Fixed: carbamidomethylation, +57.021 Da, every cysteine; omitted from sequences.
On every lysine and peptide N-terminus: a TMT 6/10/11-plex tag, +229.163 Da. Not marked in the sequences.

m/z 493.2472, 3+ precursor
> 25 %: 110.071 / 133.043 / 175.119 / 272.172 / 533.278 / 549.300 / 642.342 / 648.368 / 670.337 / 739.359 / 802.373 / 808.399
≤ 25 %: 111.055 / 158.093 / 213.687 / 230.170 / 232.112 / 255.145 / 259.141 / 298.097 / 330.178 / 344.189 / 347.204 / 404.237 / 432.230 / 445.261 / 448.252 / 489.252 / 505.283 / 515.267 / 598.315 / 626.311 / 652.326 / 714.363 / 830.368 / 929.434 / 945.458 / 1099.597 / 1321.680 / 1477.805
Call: DSTHCVTTATR (confidence 0.99)
Chemical formula: C56[13C]4H101N18[15N]O22S; Explained intensity: 74%; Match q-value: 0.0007; Neutral mass: 1476.720 Da
Peak labels:
110.071 imm(H)
133.043 imm(C(cam))
158.093 y1-NH3
175.119 y1
230.170 intact tag
259.141 y2-NH3
298.097 internal HC
330.178 y3-NH3
347.204 y3
404.237 a2
432.230 b2
448.252 y4
505.283 a3
515.267 b3-H2O
533.278 b3
549.300 y5
642.342 a4
648.368 y6
652.326 b4-H2O
670.337 b4
802.373 a5
808.399 y7
830.368 b5
929.434 b6
945.458 y8

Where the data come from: Derived from Homo sapiens. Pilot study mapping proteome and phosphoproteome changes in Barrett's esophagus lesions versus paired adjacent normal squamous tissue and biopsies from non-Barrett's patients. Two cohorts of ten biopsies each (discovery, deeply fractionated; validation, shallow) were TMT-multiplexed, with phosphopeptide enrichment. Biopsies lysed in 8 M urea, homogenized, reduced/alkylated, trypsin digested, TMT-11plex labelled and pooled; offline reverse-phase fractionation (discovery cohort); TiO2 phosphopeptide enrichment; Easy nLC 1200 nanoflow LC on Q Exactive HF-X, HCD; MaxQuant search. Sample details: material: esophageal biopsy; multiplexed: Barrett's esophagus, paired adjacent normal and non-Barrett's control biopsies. Protein cleavage by trypsin. The mass spectrometer used for acquisition was Q Exactive HF-X. Fragments with a clear isotope pattern were recalculated as singly charged ions.